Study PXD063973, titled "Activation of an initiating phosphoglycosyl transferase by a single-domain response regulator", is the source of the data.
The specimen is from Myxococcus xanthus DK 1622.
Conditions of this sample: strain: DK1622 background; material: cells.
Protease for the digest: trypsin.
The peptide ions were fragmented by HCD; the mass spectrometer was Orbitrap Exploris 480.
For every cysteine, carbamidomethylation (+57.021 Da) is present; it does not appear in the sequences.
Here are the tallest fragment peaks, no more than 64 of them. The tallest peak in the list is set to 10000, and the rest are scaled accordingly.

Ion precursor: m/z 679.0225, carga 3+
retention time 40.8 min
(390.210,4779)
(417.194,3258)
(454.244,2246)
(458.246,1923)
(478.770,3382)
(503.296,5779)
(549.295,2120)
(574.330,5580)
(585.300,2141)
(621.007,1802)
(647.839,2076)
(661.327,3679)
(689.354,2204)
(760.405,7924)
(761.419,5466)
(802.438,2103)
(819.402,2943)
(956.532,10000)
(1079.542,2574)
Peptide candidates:
  EVAGFVLAYEPVWAIGTGR, probability 90%
PTMs: none
Calculated monoisotopic mass: 2034.0575 Da
Precursor error: -5.8 ppm
Matched intensity: 62%
Bond coverage: 5 of 18
Source protein: Triosephosphate isomerase (tpiA, Q1D8I9)
Labelled peaks:
  390.210 y4
  503.296 y5
  574.330 y6
  760.405 y7
  956.532 y9
  478.770 y9(2+)
  1079.542 b10
  585.300 b6-H2O
  454.244 internal-PVWA